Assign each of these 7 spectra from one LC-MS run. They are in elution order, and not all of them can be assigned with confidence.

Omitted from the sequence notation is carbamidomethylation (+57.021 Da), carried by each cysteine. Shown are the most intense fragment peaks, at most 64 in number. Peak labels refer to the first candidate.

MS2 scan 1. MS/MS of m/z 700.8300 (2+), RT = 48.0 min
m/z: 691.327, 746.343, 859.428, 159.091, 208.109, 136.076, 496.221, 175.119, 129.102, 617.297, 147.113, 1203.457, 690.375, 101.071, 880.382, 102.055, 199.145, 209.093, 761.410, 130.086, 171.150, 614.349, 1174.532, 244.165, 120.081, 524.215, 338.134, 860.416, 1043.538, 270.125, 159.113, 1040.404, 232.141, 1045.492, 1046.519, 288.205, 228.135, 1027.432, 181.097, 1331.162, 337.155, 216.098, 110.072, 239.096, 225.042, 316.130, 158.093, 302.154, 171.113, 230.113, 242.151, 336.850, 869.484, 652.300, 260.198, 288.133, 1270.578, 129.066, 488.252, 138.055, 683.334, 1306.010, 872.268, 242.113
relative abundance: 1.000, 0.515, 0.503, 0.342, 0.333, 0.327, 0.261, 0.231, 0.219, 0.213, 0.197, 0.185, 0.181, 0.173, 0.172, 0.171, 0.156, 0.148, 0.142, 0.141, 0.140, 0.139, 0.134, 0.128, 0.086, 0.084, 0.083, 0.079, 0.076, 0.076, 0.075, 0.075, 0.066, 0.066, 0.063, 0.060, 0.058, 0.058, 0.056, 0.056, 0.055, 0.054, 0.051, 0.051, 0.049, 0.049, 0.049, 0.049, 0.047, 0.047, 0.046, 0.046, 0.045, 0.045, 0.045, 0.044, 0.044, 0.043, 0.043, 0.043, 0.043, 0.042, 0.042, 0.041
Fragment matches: 101.071 is a1, 102.055 is Imm-E, 158.093 is y1-NH3, 159.091 is Imm-W, 175.119 is y1, 208.109 is b2-H2O, 209.093 is b2-NH3, 232.141 is y2, 288.133 is internal EW-CO, 316.130 is internal EW, 337.155 is b3-H2O, 338.134 is b3-NH3, 488.252 is y4, 524.215 is b4-NH3, 617.297 is y5, 691.327 is p-H2O^2, 746.343 is y6, 859.428 is y7, 1045.492 is y8, 1174.532 is y9
Assignment: QPEWLEEQQGR at M+1, probability 0.85
Intensity explained: 51%
Protein's organism: Homo sapiens

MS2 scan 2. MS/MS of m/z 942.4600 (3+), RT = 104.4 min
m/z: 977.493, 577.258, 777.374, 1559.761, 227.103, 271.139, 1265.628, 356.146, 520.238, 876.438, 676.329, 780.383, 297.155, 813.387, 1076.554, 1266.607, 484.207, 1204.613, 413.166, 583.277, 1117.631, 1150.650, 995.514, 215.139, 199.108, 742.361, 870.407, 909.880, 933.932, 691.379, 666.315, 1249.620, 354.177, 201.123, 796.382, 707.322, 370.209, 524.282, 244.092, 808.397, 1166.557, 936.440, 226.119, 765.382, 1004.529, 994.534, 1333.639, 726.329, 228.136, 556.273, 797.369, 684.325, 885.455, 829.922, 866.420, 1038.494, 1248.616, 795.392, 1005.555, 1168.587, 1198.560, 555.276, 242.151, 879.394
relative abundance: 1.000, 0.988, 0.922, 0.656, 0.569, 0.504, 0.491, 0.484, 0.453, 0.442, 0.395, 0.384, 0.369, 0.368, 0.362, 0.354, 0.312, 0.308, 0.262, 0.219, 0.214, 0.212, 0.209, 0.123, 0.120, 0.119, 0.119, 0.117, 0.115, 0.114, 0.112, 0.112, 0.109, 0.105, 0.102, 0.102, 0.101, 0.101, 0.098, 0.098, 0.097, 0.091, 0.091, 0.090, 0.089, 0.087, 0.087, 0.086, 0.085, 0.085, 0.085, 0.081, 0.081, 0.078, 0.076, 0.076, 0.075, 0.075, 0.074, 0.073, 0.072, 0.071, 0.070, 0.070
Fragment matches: 199.108 is internal PE-CO, 201.123 is internal VT, 226.119 is internal AGP, 227.103 is internal PE, 228.136 is internal QV, 271.139 is b3, 297.155 is internal PAQ, 354.177 is internal GPAQ, 356.146 is internal PEE, 370.209 is b4, 413.166 is internal PEEG, 484.207 is internal PEEGA, 520.238 is y6, 556.273 is b6, 577.258 is y7, 583.277 is internal PEEGAV, 676.329 is y8, 742.361 is b7, 777.374 is y9, 780.383 is y17^2, 795.392 is b8-H2O, 813.387 is b8, 829.922 is y18^2, 870.407 is b9, 876.438 is y10, 936.440 is p-NH3^3, 977.493 is y11, 1038.494 is b11, 1076.554 is y12, 1166.557 is b12, 1204.613 is y14, 1248.616 is b13-NH3, 1249.620 is b13-NH3 isotope, 1265.628 is b13, 1333.639 is y15, 1559.761 is y17
Assignment: NGVVDAWAGPAQVPEEGAVTVTVGGSGGDK at M+1, probability 0.85
Intensity explained: 78%
Protein's organism: Homo sapiens

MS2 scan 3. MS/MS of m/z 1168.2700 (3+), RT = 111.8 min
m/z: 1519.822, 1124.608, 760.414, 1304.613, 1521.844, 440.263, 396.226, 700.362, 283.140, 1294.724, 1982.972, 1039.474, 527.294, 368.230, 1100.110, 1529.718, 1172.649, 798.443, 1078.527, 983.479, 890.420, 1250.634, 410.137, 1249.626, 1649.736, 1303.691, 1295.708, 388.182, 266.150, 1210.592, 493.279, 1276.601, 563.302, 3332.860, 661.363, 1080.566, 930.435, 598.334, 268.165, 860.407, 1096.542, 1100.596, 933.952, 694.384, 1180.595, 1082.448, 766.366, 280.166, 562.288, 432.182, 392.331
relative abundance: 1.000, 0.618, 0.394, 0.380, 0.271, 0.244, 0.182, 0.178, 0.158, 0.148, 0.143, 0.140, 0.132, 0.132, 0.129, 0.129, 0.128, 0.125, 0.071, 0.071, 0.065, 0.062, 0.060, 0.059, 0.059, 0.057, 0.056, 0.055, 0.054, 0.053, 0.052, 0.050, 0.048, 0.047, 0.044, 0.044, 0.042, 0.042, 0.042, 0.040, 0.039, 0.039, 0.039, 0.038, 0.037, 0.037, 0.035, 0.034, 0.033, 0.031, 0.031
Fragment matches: 266.150 is internal PPA, 268.165 is internal GPL, 283.140 is internal PQG, 396.226 is internal QGPL, 440.263 is y4, 493.279 is internal PQGPL, 527.294 is y5, 598.334 is y6, 694.384 is y7-NH3, 760.414 is y15^2, 798.443 is y8, 890.420 is b18-NH3^2, 933.952 is b19-NH3^2, 983.479 is b20-NH3^2, 1039.474 is b10, 1124.608 is y11, 1180.595 is b24-H2O^2, 1294.724 is y13, 1304.613 is b13, 1519.822 is y15, 1529.718 is b15, 1982.972 is b20
Assignment: VSGEEELHTGPPAPQGPLSVPQGLPTQSLASPPAR at M+1, probability 0.85
Intensity explained: 68%
Protein's organism: Homo sapiens

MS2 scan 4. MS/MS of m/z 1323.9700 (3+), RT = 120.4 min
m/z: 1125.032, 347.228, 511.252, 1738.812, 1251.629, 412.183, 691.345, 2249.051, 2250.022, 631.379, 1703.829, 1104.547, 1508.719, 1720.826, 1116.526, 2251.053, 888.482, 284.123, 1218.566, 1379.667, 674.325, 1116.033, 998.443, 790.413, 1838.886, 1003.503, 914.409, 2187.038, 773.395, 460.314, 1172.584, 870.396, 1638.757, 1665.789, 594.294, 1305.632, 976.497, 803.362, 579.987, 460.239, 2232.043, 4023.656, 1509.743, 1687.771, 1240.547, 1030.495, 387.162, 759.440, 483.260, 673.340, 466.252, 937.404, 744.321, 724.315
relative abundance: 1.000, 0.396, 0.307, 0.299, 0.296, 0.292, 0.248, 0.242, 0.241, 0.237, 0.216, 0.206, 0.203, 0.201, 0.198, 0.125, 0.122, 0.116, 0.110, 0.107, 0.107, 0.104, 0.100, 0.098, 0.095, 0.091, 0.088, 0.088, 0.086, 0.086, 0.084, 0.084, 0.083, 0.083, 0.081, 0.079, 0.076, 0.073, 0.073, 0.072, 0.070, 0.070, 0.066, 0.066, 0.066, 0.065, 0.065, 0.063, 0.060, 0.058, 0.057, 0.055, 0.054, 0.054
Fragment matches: 284.123 is internal PGE, 347.228 is y3, 412.183 is internal PGEQ, 460.314 is y4, 511.252 is internal PGEQV, 631.379 is y6, 673.340 is b6-H2O, 674.325 is b6-NH3, 691.345 is b6, 759.440 is y7, 773.395 is b7-NH3, 790.413 is b7, 888.482 is y8, 1003.503 is y9, 1104.547 is y10, 1116.033 is y20-H2O^2, 1116.526 is y20-NH3^2, 1125.032 is y20^2, 1172.584 is y21-H2O^2, 1218.566 is b11, 1251.629 is y11, 1379.667 is y12, 1508.719 is y13, 1703.829 is b15-NH3, 1720.826 is b15, 1738.812 is y15, 2232.043 is y20-NH3, 2249.051 is y20
Assignment: NTFTQVVQGNEFQNIPGEQVTEEQFTDEQGNIVTK at M+1, probability 0.90
Intensity explained: 73%
Protein's organism: Homo sapiens

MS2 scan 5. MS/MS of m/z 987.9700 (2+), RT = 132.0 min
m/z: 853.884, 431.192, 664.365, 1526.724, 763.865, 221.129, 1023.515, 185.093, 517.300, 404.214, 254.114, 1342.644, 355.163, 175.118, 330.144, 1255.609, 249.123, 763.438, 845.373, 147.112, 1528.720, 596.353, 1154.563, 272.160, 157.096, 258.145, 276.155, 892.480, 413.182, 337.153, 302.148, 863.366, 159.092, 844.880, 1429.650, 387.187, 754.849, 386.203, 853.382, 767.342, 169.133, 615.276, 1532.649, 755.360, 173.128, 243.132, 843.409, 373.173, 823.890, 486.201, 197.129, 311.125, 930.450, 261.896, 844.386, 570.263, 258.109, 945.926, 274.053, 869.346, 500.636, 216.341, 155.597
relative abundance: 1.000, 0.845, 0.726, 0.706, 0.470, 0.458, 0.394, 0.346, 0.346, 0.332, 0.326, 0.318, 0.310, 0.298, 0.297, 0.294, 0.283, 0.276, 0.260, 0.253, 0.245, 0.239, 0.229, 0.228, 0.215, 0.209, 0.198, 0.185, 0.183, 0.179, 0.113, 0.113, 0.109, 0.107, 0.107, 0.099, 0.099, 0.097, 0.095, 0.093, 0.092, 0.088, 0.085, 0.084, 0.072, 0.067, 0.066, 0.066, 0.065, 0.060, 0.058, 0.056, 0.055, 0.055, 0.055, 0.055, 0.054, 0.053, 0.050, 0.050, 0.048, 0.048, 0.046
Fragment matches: 147.112 is y1, 157.096 is internal PS-CO, 185.093 is internal PS, 221.129 is internal FT-CO, 249.123 is internal FT, 258.109 is internal QE, 258.145 is y2-H2O, 276.155 is y2, 330.144 is b3-NH3, 373.173 is internal TPSS, 386.203 is y3-H2O, 387.187 is y3-NH3, 404.214 is y3, 431.192 is b4-NH3, 517.300 is y4, 615.276 is b6-NH3, 664.365 is y5, 754.849 is y13-H2O^2, 755.360 is y13-NH3^2, 763.438 is y6, 763.865 is y13^2, 892.480 is y7, 1023.515 is y8, 1154.563 is y9, 1255.609 is y10, 1342.644 is y11, 1429.650 is y12, 1526.724 is y13
Assignment: QAFTPSSTMMEVFLQEK at M+1, probability 0.80 / Q(deam)AFTPSSTMMEVFLQEK, probability 0.10
Protein's organism: Homo sapiens

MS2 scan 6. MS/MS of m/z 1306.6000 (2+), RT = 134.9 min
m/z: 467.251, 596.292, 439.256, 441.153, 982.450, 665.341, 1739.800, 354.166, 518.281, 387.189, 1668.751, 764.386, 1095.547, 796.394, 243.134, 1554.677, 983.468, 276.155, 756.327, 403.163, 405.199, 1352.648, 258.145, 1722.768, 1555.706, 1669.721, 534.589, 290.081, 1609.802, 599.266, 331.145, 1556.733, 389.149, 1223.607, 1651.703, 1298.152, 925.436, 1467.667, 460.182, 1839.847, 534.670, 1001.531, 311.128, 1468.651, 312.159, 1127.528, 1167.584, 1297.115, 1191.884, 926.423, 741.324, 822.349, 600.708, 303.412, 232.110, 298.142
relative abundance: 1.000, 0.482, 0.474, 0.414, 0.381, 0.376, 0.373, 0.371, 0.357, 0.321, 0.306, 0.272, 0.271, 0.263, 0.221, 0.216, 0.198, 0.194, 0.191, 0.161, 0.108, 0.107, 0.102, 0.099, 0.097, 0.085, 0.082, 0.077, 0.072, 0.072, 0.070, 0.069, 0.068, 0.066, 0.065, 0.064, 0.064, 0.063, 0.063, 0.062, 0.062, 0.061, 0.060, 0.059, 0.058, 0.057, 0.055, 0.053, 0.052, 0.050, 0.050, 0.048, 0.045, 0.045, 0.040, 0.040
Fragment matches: 243.134 is internal EL, 258.145 is y2-H2O, 276.155 is y2, 290.081 is internal EC, 331.145 is internal CVA, 354.166 is b3-NH3, 387.189 is y3-H2O, 389.149 is internal ECV, 403.163 is internal IEC, 405.199 is y3, 467.251 is b4-NH3, 518.281 is y4, 596.292 is b5-NH3, 665.341 is y5, 756.327 is b6-NH3, 796.394 is y6, 925.436 is y7, 926.423 is b8-NH3, 982.450 is y8, 1095.547 is y9, 1223.607 is y10, 1297.115 is p-H2O^2, 1352.648 is y11, 1467.667 is y12, 1554.677 is y13, 1651.703 is y14-NH3, 1668.751 is y14, 1669.721 is b15-NH3, 1722.768 is y15-NH3, 1739.800 is y15
Assignment: QELIECVANSDEQLGEMFLEEK at M+1, probability 0.75 / Q(deam)ELIECVANSDEQLGEMFLEEK, probability 0.15
Protein's organism: Homo sapiens

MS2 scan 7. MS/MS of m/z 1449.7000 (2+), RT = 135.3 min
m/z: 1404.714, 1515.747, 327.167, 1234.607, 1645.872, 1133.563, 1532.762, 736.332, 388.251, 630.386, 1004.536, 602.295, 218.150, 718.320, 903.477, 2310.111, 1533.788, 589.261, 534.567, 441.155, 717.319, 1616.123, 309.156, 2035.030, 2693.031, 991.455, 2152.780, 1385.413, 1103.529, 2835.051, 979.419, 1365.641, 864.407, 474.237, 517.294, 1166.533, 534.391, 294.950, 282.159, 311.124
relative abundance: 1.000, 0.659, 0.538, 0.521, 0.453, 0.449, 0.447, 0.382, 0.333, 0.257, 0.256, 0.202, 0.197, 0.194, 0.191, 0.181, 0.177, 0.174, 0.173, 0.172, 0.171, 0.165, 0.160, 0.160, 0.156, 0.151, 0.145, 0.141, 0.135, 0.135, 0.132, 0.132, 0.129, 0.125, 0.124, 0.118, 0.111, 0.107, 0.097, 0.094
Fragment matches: 218.150 is y2, 309.156 is internal PTQ-H2O, 327.167 is internal PTQ, 388.251 is y4, 474.237 is internal PTQF, 517.294 is y5, 589.261 is b5, 602.295 is internal PTQFQ, 630.386 is y6, 717.319 is internal PTQFQD, 718.320 is b6-H2O, 736.332 is b6, 903.477 is y9, 979.419 is b8, 1004.536 is y10, 1133.563 is y11, 1234.607 is y12, 1365.641 is b11, 1404.714 is y14, 1515.747 is y15-NH3, 1532.762 is y15, 1645.872 is y16
Assignment: FDPTQFQDCIIQGLTETGTDLEAVAK at M+1, probability 0.90
Intensity explained: 74%
Protein's organism: Homo sapiens

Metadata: Origin (species): Homo sapiens. Enzymatic digestion was performed using trypsin. Method used for fragmentation: HCD.